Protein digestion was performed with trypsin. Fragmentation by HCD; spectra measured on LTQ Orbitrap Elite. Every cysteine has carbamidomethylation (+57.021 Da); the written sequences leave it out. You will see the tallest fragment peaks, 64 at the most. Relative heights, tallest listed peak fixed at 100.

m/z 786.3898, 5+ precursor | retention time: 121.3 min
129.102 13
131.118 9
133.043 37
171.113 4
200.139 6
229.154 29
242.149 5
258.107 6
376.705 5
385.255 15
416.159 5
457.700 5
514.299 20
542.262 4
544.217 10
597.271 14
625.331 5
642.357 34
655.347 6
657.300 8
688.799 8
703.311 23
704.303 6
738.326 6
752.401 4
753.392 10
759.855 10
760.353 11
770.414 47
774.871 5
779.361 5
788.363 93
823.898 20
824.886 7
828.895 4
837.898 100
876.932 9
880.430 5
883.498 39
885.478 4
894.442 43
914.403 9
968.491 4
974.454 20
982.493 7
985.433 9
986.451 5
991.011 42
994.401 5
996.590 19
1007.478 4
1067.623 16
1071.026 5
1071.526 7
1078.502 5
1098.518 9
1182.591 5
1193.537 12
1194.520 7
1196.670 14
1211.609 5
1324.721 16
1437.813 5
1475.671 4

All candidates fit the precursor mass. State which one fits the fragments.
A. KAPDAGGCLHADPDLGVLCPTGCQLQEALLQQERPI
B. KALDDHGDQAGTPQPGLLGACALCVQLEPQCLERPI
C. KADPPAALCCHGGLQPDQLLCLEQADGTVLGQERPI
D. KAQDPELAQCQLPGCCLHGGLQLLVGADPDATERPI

Best fit: A
Ion types: b and y; matched: 24 for A, 4 for B, 5 for C and 5 for D.

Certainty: almost certain
Labelled peaks: 133.043 immonium C(cam); 171.113 internal-LG; 200.139 b2; 229.154 y2; 242.149 internal-QL; 258.107 internal-QE; 376.705 y6-H2O++; 385.255 y3; 416.159 internal-CPTG; 514.299 y4; 544.217 internal-PTGCQ; 597.271 b12++; 625.331 y5-NH3; 642.357 y5; 657.300 internal-PTGCQL; 703.311 b14++; 752.401 y6-H2O; 753.392 y6-NH3; 759.855 b15++; 760.353 b15++ isotope; 770.414 y6; 779.361 b16-H2O++; 788.363 b16++; 828.895 b17-H2O++; 837.898 b17++; 883.498 y7; 894.442 b18++; 974.454 b19++; 982.493 y17-NH3++; 991.011 y17++; 996.590 y8; 1007.478 b10; 1067.623 y9; 1071.026 y18++; 1071.526 y18++ isotope; 1078.502 b11; 1193.537 b12; 1196.670 y10; 1324.721 y11; 1437.813 y12